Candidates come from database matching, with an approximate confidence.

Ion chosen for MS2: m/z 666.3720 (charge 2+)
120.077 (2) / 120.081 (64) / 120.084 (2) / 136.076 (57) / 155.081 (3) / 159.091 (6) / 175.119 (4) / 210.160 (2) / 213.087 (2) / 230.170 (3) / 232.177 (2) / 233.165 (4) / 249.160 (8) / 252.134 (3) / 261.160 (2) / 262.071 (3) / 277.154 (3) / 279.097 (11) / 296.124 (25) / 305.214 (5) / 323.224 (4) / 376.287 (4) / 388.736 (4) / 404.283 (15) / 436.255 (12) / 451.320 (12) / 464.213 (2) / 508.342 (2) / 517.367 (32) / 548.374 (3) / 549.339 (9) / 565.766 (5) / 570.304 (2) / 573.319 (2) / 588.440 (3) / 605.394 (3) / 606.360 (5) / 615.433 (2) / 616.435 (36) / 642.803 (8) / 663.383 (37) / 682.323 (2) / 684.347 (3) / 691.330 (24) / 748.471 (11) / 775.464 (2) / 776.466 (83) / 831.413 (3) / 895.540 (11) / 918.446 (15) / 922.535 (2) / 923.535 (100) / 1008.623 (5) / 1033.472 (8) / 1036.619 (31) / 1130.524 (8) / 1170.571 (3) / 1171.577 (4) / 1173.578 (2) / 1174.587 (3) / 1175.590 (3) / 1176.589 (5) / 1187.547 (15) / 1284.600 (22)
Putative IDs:
  (+304.21)-MIGGLFIYN: 99%
Formula: C57[13C]7H99N11[15N]2O15S | Backbone bonds with an ion: 7 of 8 | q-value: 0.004 | Protein's organism: Mus musculus | Measured neutral mass: 1330.729 Da | Order taken from the database: Y8-N9
Peak labels:
296.124	y(2)
436.255	b(1)
549.339	b(2)
606.360	b(3)
663.383	b(4)
776.466	b(5)
923.535	b(6)
1036.619	b(7)
279.097	y(2)-NH3
748.471	a(5)
895.540	a(6)
1008.623	a(7)
233.165	int. LF-CO
249.160	int. IY-CO
261.160	int. LF
277.154	int. IY
120.081	F immonium
136.076	Y immonium
305.214	tag ion

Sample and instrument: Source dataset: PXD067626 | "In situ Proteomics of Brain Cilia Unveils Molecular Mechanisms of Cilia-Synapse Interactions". Organism(s): Mus musculus. Sample conditions: extract: streptavidin-enriched biotinylated proteins; fraction: fraction 11. The proteins were cleaved with trypsin. Fragmentation = HCD.